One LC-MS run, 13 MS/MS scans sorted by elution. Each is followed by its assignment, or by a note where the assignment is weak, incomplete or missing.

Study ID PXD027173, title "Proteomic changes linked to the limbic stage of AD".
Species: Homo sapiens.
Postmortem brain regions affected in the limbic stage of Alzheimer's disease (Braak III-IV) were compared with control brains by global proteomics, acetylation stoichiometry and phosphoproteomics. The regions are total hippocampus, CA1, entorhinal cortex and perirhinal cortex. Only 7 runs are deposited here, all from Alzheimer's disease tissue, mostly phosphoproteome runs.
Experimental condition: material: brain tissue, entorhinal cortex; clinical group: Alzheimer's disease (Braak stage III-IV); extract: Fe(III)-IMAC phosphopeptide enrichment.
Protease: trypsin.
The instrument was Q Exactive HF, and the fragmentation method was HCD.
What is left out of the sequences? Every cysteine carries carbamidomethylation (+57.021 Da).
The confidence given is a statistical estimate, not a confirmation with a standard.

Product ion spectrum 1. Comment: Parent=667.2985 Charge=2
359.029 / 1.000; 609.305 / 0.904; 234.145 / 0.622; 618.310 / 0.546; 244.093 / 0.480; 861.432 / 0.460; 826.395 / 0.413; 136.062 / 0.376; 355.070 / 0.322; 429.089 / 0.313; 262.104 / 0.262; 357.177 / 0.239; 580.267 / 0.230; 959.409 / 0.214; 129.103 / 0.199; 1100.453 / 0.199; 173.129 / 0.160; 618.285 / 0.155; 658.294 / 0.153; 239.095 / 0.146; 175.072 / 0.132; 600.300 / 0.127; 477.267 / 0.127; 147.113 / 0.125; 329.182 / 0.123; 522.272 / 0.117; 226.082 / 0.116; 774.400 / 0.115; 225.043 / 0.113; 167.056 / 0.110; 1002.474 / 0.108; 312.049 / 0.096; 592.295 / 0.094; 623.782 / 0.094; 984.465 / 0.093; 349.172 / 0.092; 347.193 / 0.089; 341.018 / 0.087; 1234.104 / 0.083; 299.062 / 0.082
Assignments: 147.113 = y1 | 234.145 = y2 | 349.172 = y3 | 477.267 = y4 | 592.295 = y5 | 959.409 = y8 | 580.267 = y10++ | 623.782 = y11++ | 175.072 = b2 | 262.104 = b3 | 1100.453 = b10 | 129.103 = y1-H2O | 774.400 = y7-H3PO4 | 861.432 = y8-H3PO4 | 244.093 = b3-H2O | 357.177 = b4-H2O | 1002.474 = b10-H3PO4 | 618.310 = precursor-H3PO4++ | 658.294 = precursor-H2O++
Proposed peptide: SSSISS[Phospho]IDKDSK (85%) / SSSIS[Phospho]SIDKDSK (10%)
The fragments leave the site open.
Molecular formula: C50H89N14O26P; Theoretical neutral mass: 1332.5810 Da; Mass error: +1.1 ppm; Explained intensity: 47%; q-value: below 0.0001; Organism: Homo sapiens; Order taken from the database: S5-I7

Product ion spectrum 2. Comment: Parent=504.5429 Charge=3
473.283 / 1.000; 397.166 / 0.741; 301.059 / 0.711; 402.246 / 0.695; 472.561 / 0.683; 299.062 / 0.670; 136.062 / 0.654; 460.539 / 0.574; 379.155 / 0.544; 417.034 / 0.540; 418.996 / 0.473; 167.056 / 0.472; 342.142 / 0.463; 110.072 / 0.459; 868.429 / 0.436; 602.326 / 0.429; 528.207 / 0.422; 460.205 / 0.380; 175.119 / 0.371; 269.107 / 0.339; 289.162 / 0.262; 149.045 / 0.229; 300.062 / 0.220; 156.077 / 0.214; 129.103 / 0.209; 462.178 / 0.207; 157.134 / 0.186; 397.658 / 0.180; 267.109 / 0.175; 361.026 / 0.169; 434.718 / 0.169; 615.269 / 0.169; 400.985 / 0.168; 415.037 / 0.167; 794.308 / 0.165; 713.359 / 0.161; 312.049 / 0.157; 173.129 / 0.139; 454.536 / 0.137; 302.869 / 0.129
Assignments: 175.119 = y1 | 289.162 = y2 | 402.246 = y3 | 473.283 = y4 | 602.326 = y5 | 269.107 = b2 | 397.166 = b3 | 528.207 = b4 | 713.359 = y6-NH3 | 379.155 = b3-H2O | 110.072 = immonium H
Proposed peptide: HMQMSS[Phospho]QEALNR (55%) / HMQMS[Phospho]SQEALNR (40%)
The fragments leave the site open.
Organism: Homo sapiens

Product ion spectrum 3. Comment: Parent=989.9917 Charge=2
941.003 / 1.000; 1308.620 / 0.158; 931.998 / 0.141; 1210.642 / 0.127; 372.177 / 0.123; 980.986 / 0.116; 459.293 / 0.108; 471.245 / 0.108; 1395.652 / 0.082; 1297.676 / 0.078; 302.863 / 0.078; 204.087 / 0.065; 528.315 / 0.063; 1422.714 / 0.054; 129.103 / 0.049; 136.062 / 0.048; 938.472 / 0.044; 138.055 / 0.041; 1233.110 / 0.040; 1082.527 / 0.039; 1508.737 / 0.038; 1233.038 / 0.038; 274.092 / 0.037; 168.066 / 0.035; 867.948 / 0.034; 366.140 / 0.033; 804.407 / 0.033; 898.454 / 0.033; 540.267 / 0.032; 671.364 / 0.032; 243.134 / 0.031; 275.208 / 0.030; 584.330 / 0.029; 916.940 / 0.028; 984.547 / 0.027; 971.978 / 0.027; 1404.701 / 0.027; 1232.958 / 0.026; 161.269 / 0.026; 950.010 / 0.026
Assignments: 275.208 = y2 | 459.293 = y4 | 938.472 = y8 | 1082.527 = y10 | 1308.620 = y12 | 1395.652 = y13 | 1508.737 = y14 | 804.407 = y15++ | 243.134 = b2 | 372.177 = b3 | 471.245 = b4 | 584.330 = b5 | 671.364 = b6 | 916.940 = b17++ | 129.103 = y1-H2O | 528.315 = y5-H3PO4 | 984.547 = y10-H3PO4 | 1210.642 = y12-H3PO4 | 1297.676 = y13-H3PO4 | 1422.714 = b14-H3PO4 | 867.948 = b17-H3PO4++ | 941.003 = precursor-H3PO4++ | 980.986 = precursor-H2O++
Proposed peptide: IEEVLSPEGSPSKS[Phospho]PSKK (95%)
Molecular formula: C82H140N21O33P; Theoretical neutral mass: 1977.9660 Da; Mass error: +1.4 ppm; Explained intensity: 76%; Organism: Homo sapiens; Order taken from the database: I1-E2, P7-E8, G9-S10, P11-S14, P15-S16

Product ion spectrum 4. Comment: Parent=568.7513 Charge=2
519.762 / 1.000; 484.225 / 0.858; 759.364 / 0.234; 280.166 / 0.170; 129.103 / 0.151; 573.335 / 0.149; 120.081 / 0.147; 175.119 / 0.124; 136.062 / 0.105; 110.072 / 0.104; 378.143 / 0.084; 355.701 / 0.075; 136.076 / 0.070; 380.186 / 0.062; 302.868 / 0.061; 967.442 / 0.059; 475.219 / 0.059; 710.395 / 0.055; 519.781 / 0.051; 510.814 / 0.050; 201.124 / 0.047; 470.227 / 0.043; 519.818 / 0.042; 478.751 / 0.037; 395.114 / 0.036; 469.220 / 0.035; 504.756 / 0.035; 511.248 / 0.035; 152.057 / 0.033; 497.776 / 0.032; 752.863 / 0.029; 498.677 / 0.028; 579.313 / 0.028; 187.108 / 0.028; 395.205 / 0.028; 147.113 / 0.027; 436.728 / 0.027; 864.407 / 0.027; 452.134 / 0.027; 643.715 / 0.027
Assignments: -
Proposed peptide: not identified

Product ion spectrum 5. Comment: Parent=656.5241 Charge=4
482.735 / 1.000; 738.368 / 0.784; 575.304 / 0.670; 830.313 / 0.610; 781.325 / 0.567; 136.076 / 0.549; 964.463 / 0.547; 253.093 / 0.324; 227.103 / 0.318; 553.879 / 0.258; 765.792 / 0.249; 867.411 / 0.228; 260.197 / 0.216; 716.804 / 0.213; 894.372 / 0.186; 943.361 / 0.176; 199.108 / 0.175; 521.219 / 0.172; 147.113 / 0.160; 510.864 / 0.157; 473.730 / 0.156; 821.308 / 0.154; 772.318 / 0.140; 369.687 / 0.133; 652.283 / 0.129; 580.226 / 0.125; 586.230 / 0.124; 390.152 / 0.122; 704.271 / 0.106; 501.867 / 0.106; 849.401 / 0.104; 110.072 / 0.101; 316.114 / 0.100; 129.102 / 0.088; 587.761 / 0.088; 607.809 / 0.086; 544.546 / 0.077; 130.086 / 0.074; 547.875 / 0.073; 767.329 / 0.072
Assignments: 147.113 = y1 | 260.197 = y2 | 575.304 = y5 | 738.368 = y6 | 369.687 = y6++ | 867.411 = y7 | 964.463 = y8 | 482.735 = y8++ | 253.093 = b2 | 390.152 = b3 | 765.792 = b12++ | 510.864 = b12+++ | 830.313 = b13++ | 553.879 = b13+++ | 586.230 = b14+++ | 943.361 = b15++ | 129.102 = y1-H2O | 130.086 = y1-NH3 | 849.401 = y7-H2O | 473.730 = y8-H2O++ | 587.761 = b10-H3PO4++ | 652.283 = b11-H3PO4++ | 716.804 = b12-H3PO4++ | 781.325 = b13-H3PO4++ | 821.308 = b13-H2O++ | 894.372 = b15-H3PO4++ | 199.108 = internal EP-CO | 227.103 = internal EP | 316.114 = internal GEE | 110.072 = immonium H | 136.076 = immonium Y
Proposed peptide: DHHS[Phospho]THYRASEEEPEYGEEIK (50%) / DHHSTHYRAS[Phospho]EEEPEYGEEIK (25%) / DHHST[Phospho]HYRASEEEPEYGEEIK (20%)
The fragments leave the site open.
Organism: Homo sapiens

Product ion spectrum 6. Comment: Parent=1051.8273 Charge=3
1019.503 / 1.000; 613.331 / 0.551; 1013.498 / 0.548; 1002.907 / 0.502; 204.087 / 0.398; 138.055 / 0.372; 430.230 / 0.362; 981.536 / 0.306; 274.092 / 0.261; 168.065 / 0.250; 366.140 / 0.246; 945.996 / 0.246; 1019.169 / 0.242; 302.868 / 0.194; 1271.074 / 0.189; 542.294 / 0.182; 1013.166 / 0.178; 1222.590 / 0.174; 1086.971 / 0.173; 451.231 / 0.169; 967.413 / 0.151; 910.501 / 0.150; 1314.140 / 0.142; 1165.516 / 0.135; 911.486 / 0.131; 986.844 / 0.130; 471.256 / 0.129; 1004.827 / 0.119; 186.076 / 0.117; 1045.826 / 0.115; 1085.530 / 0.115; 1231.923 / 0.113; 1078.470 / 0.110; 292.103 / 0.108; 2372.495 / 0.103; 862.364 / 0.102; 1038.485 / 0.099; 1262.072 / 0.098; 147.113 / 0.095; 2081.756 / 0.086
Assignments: 147.113 = y1 | 430.230 = y4 | 967.413 = y9 | 1165.516 = y11 | 1086.971 = y21++ | 1271.074 = y25++ | 471.256 = b5 | 542.294 = b6 | 613.331 = b7 | 910.501 = b10 | 981.536 = b11 | 911.486 = b20++ | 1262.072 = y25-H2O++ | 945.996 = b21-H3PO4++ | 1085.530 = b23-NH3++ | 1019.169 = precursor-H3PO4+++ | 1045.826 = precursor-H2O+++ | 451.231 = internal PGPAQ
Proposed peptide: KAEAAAAPTVAPGPAQPGHVS[Phospho]PTPATTS[Phospho]PGEK (75%) / KAEAAAAPTVAPGPAQPGHVS[Phospho]PTPATT[Phospho]SPGEK (10%) / KAEAAAAPTVAPGPAQPGHVS[Phospho]PTPAT[Phospho]TSPGEK (5%)
The fragments leave the site open.
Organism: Homo sapiens

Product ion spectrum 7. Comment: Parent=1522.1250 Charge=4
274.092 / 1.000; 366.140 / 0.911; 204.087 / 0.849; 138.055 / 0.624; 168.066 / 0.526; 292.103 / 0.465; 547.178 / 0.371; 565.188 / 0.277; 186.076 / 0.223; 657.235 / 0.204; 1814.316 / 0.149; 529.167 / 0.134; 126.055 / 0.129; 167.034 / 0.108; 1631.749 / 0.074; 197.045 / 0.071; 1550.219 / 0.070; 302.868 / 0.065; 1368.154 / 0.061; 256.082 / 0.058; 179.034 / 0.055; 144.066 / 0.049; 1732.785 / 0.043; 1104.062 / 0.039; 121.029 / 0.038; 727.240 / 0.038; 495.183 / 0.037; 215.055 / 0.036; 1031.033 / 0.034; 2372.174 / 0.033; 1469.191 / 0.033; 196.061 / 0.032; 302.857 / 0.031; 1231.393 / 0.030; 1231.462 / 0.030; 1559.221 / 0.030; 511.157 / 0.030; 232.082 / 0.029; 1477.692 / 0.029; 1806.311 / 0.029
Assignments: -
Proposed peptide: no reliable match

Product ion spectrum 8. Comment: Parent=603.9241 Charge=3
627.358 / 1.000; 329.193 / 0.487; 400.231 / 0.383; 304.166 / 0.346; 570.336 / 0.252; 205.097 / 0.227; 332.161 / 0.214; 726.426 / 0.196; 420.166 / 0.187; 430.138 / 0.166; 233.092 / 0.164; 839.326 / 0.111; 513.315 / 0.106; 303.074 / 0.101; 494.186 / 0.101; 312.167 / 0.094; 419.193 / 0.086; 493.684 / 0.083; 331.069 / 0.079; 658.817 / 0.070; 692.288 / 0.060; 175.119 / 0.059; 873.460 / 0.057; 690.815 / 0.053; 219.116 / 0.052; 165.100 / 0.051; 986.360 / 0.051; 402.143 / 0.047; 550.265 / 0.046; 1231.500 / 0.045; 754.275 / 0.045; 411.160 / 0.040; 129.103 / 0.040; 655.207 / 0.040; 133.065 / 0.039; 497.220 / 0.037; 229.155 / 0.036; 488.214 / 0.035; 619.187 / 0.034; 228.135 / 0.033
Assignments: 175.119 = y1 | 329.193 = y3 | 165.100 = y3++ | 400.231 = y4 | 513.315 = y5 | 570.336 = y6 | 627.358 = y7 | 726.426 = y8 | 873.460 = y9 | 690.815 = y14++ | 331.069 = b2 | 430.138 = b3 | 312.167 = y3-NH3 | 658.817 = y14-CH4SO++ | 233.092 = b2-H3PO4 | 332.161 = b3-H3PO4 | 419.193 = b4-H3PO4 | 692.288 = b7-H3PO4 | 839.326 = b8-H3PO4 | 986.360 = b9-H3PO4 | 303.074 = a2 | 402.143 = a3 | 228.135 = internal GGL
Proposed peptide: S[Phospho]YVSSGEM[Oxidation]M[Oxidation]VGGLAPGR (99%)
Molecular formula: C71H117N20O29PS2; Theoretical neutral mass: 1808.7474 Da; Mass error: +1.7 ppm; Explained intensity: 73%; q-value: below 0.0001; Organism: Homo sapiens; Order taken from the database: S1-Y2, S4-M8, P15-G16

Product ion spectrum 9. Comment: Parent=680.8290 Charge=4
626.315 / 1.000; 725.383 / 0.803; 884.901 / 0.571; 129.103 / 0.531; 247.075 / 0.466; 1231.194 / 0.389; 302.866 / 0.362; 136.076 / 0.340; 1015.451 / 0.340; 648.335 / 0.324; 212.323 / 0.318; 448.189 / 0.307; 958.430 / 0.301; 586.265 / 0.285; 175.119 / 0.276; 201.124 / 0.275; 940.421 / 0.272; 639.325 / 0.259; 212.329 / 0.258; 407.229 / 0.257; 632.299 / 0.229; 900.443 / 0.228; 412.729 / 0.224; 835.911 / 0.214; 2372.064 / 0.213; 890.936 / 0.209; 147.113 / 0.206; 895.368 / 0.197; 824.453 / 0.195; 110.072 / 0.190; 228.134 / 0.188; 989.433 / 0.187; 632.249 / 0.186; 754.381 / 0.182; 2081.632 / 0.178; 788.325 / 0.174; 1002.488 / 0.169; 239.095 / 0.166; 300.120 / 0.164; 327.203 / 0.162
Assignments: 147.113 = y1 | 407.229 = y3 | 895.368 = y7 | 448.189 = y7++ | 884.901 = y14++ | 626.315 = b6 | 725.383 = b7 | 824.453 = b8 | 129.103 = y1-H2O | 754.381 = y13-H3PO4++ | 835.911 = y14-H3PO4++ | 940.421 = y15-NH3++ | 228.134 = internal VQ | 300.120 = internal PSD | 327.203 = internal VQV | 110.072 = immonium H | 136.076 = immonium Y
Proposed peptide: VPSDVQVVQYQELKPDPSHS[Phospho]PYK (75%) / VPSDVQVVQYQELKPDPS[Phospho]HSPYK (10%)
The fragments leave the site open.
Organism: Homo sapiens

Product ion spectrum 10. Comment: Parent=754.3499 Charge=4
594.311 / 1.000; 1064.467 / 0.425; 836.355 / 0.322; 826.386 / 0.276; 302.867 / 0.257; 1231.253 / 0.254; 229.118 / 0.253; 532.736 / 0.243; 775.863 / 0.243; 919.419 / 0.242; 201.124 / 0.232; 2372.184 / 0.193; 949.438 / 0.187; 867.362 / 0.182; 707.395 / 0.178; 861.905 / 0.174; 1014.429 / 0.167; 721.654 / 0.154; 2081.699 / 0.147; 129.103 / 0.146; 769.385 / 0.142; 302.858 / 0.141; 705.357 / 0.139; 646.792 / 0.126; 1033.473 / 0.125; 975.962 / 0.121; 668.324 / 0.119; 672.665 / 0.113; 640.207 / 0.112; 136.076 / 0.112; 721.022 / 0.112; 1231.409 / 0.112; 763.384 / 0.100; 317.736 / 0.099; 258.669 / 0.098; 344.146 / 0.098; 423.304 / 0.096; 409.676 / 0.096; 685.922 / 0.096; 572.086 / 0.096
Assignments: 594.311 = y5 | 707.395 = y6 | 775.863 = y14++ | 826.386 = y15++ | 861.905 = y16++ | 919.419 = y17++ | 975.962 = y18++ | 1033.473 = y19++ | 836.355 = b8 | 949.438 = b9 | 1064.467 = b10 | 532.736 = b10++ | 646.792 = b12++ | 409.676 = b8-H2O++ | 201.124 = internal ID-CO | 229.118 = internal ID | 344.146 = internal DID
Proposed peptide: KST[Phospho]PPSSAIDIDATGLDAEENDIPANHR (40%) / KS[Phospho]TPPSSAIDIDATGLDAEENDIPANHR (20%) / KSTPPS[Phospho]SAIDIDATGLDAEENDIPANHR (15%) / KSTPPSS[Phospho]AIDIDATGLDAEENDIPANHR (10%)
The fragments leave the site open.
Organism: Homo sapiens

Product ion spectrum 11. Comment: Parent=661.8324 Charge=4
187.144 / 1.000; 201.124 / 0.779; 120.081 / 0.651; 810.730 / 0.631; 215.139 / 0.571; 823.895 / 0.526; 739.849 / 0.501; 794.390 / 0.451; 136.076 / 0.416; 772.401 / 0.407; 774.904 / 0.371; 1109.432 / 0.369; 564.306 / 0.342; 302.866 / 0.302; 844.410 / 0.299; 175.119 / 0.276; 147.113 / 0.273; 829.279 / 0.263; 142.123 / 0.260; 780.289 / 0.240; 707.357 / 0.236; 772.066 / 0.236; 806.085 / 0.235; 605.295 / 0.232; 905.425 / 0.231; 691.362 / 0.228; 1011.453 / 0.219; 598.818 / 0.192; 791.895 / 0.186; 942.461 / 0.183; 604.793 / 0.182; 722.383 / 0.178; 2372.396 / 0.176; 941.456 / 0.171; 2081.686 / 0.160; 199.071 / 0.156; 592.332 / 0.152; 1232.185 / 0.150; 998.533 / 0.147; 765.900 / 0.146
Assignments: 175.119 = y1 | 564.306 = y9++ | 739.849 = y12++ | 823.895 = y14++ | 905.425 = y15++ | 810.730 = y20+++ | 844.410 = y21+++ | 215.139 = b2 | 722.383 = b6 | 998.533 = b8 | 598.818 = y10-H3PO4++ | 774.904 = y14-H3PO4++ | 187.144 = a2 | 136.076 = immonium Y
Proposed peptide: LTIQEHLYPAPSS[Phospho]PEKEQLLDR (90%)
Molecular formula: C114H183N30O40P; Theoretical neutral mass: 2643.2945 Da; Mass error: +2.2 ppm; Explained intensity: 45%; Organism: Homo sapiens; Order taken from the database: I3-H6, P9-A10, P11-S13, P14-D21

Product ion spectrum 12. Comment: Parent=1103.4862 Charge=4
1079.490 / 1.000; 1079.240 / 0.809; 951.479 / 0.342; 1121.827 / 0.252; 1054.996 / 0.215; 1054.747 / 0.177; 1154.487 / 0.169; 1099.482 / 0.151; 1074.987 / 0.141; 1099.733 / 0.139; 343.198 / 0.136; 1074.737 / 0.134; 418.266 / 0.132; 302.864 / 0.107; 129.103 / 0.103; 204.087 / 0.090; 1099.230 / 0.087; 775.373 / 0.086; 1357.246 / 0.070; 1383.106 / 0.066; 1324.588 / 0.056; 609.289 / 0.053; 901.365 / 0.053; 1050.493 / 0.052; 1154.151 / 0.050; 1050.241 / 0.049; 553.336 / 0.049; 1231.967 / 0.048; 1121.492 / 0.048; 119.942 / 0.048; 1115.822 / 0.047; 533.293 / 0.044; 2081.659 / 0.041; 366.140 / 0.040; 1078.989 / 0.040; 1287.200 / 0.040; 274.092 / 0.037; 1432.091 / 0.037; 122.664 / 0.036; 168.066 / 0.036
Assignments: 418.266 = y4 | 533.293 = y5 | 1154.151 = y30+++ | 343.198 = b3 | 553.336 = b5 | 951.479 = b9 | 775.373 = b14++ | 129.103 = y1-H2O | 1078.989 = precursor-H3PO4++++ | 1099.230 = precursor-NH3++++ | 1099.482 = precursor-NH3++++ isotope | 1099.733 = precursor-NH3++++ 2nd isotope | 1154.487 = y30+++ isotope
Proposed peptide: KDVPLGPEDPKEEDGSFDYSDEDNKPLQGS[Phospho]QTS[Phospho]LDGTIK (10%) / KDVPLGPEDPKEEDGSFDYS[Phospho]DEDNKPLQGSQTS[Phospho]LDGTIK (10%) / KDVPLGPEDPKEEDGS[Phospho]FDYSDEDNKPLQGSQTS[Phospho]LDGTIK (5%) / KDVPLGPEDPKEEDGSFDYS[Phospho]DEDNKPLQGS[Phospho]QTSLDGTIK (5%) / other (70%)
The fragments leave the site open.

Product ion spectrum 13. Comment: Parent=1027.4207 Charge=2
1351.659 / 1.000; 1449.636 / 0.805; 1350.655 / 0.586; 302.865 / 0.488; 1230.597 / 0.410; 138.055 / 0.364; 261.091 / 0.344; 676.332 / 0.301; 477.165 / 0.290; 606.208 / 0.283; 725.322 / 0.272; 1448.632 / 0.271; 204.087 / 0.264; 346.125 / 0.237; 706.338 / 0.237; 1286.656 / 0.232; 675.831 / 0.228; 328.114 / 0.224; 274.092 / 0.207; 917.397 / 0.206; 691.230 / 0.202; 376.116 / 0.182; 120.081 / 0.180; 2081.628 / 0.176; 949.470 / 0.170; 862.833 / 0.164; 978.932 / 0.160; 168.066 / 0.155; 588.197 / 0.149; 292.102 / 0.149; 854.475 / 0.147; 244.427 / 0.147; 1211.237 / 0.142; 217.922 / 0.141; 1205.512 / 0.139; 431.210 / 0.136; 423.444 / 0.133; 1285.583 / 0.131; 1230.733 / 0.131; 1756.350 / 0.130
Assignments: 691.230 = y5 | 917.397 = y7 | 1448.632 = y12 | 261.091 = b2 | 376.116 = b3 | 477.165 = b4 | 606.208 = b5 | 706.338 = y6-H3PO4 | 1350.655 = y12-H3PO4 | 675.831 = y12-H3PO4++ | 588.197 = b5-H2O | 328.114 = internal EDT-H2O | 346.125 = internal EDT | 120.081 = immonium F | 676.332 = y12-H3PO4++ isotope
Proposed peptide: MEDTEPFSAELLS[Phospho]AM[Oxidation]MR (45%) / MEDTEPFSAELLS[Phospho]AMM[Oxidation]R (40%)
The fragments leave the site open.
Organism: Homo sapiens